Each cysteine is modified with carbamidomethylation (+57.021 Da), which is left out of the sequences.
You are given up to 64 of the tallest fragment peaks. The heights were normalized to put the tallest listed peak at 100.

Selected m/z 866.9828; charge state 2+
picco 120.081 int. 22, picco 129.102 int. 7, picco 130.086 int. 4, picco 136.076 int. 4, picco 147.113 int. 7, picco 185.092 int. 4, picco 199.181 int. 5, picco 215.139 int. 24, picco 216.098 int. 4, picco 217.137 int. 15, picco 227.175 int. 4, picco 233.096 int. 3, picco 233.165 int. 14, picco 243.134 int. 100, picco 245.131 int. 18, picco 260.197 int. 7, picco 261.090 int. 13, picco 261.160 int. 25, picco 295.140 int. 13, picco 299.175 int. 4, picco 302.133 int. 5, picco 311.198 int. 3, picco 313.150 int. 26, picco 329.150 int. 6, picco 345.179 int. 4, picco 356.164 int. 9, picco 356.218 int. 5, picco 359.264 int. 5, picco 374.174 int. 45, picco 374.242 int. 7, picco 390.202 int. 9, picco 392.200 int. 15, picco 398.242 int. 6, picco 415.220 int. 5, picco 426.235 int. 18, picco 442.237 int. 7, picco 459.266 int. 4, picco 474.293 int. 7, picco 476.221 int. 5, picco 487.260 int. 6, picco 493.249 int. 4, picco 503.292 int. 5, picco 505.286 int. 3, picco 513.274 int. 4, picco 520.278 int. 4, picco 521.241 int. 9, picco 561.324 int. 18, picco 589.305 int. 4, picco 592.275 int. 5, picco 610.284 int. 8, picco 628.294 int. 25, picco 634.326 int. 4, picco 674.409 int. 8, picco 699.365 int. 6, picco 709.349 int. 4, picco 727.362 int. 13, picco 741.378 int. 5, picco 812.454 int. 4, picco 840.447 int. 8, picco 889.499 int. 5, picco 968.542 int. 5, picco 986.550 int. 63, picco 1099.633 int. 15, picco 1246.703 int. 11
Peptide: IEMLFLPSQISDVLK (confident, 99%)
Modifications: none | Molecular formula: C80H133N17O23S | Theoretical neutral mass: 1731.9481 Da | From protein: DUF4139 domain-containing protein (TDE_2671, Q73JA4) | Species: Treponema denticola
Fragment annotation: 147.113 y1, 260.197 y2, 359.264 y3, 474.293 y4, 561.324 y5, 674.409 y6, 889.499 y8, 986.550 y9, 1099.633 y10, 1246.703 y11, 243.134 b2, 374.174 b3, 487.260 b4, 634.326 b5, 129.102 y1-H2O, 130.086 y1-NH3, 968.542 y9-H2O, 356.164 b3-H2O, 215.139 a2, 459.266 a4, 185.092 internal PS, 216.098 internal SQ, 217.137 internal ML-CO, 233.096 internal EM-CO, 233.165 internal LF-CO, 245.131 internal ML, 261.090 internal EM, 261.160 internal LF, 295.140 internal PSQ-H2O, 302.133 internal SDV, 313.150 internal PSQ, 374.242 internal LFL, 392.200 internal MLF, 415.220 internal ISDV, 426.235 internal LPSQ, 505.286 internal MLFL, 521.241 internal EMLF, 628.294 internal PSQISD, 120.081 imm F

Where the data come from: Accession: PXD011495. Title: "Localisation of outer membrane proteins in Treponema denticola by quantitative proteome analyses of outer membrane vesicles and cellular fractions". The sample was prepared from Treponema denticola ATCC 35405. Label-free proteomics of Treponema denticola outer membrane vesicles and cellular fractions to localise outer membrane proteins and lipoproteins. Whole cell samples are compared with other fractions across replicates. Sample conditions: strain: ATCC 35405. Protein cleavage by trypsin. Acquisition instrument: Q Exactive.